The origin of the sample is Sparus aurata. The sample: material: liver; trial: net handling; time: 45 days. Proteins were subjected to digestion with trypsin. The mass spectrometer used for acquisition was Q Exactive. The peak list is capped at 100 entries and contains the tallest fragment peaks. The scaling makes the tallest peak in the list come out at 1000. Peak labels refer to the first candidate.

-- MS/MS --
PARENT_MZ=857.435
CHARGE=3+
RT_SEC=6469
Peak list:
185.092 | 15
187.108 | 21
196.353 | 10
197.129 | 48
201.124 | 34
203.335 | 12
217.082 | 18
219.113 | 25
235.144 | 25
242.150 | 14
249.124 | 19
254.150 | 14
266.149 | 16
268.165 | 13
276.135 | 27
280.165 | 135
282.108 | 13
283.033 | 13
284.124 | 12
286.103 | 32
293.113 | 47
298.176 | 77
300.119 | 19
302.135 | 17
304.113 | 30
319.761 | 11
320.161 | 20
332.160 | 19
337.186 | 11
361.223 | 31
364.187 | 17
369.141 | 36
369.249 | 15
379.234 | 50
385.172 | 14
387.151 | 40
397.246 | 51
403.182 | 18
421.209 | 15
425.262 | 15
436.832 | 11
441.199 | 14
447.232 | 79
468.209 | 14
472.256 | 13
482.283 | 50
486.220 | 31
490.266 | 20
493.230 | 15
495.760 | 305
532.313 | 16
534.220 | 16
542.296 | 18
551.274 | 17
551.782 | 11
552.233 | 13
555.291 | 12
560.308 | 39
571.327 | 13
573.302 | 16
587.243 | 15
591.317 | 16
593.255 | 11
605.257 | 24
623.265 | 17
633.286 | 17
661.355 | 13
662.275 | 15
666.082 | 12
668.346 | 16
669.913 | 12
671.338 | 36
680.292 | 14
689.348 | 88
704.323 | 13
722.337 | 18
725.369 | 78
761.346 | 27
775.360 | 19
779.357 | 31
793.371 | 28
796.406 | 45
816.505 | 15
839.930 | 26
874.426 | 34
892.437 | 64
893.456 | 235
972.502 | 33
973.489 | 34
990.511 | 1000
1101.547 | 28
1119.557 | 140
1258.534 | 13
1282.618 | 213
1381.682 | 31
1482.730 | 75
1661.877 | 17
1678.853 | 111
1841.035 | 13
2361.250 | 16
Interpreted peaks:
m/z 425.262: y3
m/z 482.283: y4
m/z 668.346: y6
m/z 725.369: y7
m/z 796.406: y8
m/z 893.456: y9
m/z 447.232: y9++
m/z 990.511: y10
m/z 495.760: y10++
m/z 1119.557: y11
m/z 1282.618: y12
m/z 1381.682: y13
m/z 1482.730: y14
m/z 1678.853: y16
m/z 839.930: y16++
m/z 187.108: b2
m/z 302.135: b3
m/z 403.182: b4
m/z 722.337: b7
m/z 779.357: b8
m/z 892.437: b9
m/z 972.502: y10-H2O
m/z 973.489: y10-NH3
m/z 1101.547: y11-H2O
m/z 551.274: y11-H2O++
m/z 284.124: b3-H2O
m/z 385.172: b4-H2O
m/z 486.220: b5-H2O
m/z 633.286: b6-H2O
m/z 704.323: b7-H2O
m/z 761.346: b8-H2O
m/z 874.426: b9-H2O
m/z 197.129: PV internal
m/z 201.124: VT internal
m/z 217.082: DT internal
m/z 219.113: FA internal
m/z 242.150: AGI internal
m/z 249.124: TF internal
m/z 266.149: PPA internal
m/z 268.165: GIP internal
m/z 276.135: FAG internal
m/z 280.165: PVT-H2O internal
m/z 286.103: SDT-H2O internal
m/z 293.113: YE internal
m/z 298.176: PVT internal
m/z 304.113: SDT internal
m/z 320.161: TFA internal
m/z 364.187: TVY internal
m/z 397.246: PVTV internal
m/z 421.209: TTFA internal
m/z 493.230: TVYE internal
m/z 560.308: PVTVY internal
m/z 689.348: PVTVYE internal
Peptide call: VSDTTFAGIPVTVYEPPAGGEGHLR
Certainty: 99%
Explained intensity: 81%
Backbone bonds with an ion: 17 of 24
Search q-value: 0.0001
Source protein: Neutral cholesterol ester hydrolase 1 (nceh1a, A0A671WPV2)
Organism: Sparus aurata
Observed mass: 2569.283 Da